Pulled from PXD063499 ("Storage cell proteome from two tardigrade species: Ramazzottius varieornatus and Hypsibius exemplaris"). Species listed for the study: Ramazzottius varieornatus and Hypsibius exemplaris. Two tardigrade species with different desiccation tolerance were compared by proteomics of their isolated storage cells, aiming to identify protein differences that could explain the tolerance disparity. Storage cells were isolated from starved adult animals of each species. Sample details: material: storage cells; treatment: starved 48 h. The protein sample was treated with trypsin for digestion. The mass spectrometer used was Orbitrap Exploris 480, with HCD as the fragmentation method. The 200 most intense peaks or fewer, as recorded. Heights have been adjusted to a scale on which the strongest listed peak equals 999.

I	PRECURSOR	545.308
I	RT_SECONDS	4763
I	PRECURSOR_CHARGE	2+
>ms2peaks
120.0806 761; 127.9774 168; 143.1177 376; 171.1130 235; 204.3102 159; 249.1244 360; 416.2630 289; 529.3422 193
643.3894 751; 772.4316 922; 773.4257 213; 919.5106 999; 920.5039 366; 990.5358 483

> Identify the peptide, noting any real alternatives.
VAFENLIQR, probability 99%

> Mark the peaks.
120.0806 (F immonium), 143.1177 (a(2)), 171.1130 (b(2)), 416.2630 (y(3)), 529.3422 (y(4)), 643.3894 (y(5)), 772.4316 (y(6)), 919.5106 (y(7)), 990.5358 (y(8))

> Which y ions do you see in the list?
y3, y4, y5, y6, y7 and y8.

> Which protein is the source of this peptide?
Methionine adenosyltransferase 2 subunit beta (BV898_16203, A0A9X6NCT1, Hypsibius exemplaris), residues 60 to 68.